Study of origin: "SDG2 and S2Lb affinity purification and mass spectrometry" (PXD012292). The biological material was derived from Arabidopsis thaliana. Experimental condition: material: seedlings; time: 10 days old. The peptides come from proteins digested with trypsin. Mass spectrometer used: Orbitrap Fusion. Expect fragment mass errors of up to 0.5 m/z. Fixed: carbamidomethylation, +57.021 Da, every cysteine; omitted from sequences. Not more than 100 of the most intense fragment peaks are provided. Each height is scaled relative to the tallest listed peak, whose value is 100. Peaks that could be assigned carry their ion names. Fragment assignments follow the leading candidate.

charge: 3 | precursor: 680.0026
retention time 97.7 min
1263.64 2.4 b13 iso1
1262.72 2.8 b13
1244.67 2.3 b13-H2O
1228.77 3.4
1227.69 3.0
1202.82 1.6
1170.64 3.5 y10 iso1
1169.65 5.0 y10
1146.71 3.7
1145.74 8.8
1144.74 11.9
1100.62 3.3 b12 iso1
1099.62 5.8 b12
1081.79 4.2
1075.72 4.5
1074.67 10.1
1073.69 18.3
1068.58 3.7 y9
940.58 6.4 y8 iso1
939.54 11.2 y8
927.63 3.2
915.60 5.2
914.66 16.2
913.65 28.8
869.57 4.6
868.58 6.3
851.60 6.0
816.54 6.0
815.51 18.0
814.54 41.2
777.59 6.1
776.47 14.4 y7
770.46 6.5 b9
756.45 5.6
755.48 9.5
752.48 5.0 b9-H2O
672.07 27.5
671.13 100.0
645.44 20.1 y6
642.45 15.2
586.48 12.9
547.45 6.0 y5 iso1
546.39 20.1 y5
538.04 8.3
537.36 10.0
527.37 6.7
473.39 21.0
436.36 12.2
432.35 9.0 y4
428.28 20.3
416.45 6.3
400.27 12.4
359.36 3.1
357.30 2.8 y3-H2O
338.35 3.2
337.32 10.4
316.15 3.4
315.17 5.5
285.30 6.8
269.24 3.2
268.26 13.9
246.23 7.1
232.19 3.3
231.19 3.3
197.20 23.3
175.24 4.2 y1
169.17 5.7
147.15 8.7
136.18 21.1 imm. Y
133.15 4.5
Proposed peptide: DGPGGTLATVTEYMVNGSLR (prob. 99%)
Modifications: none
Formula: C86H140N24O31S
Precursor mass error: +1.1 ppm
Share of listed intensity explained: 21%
Cleavages seen: 9 of 19
Measured neutral mass: 2036.986 Da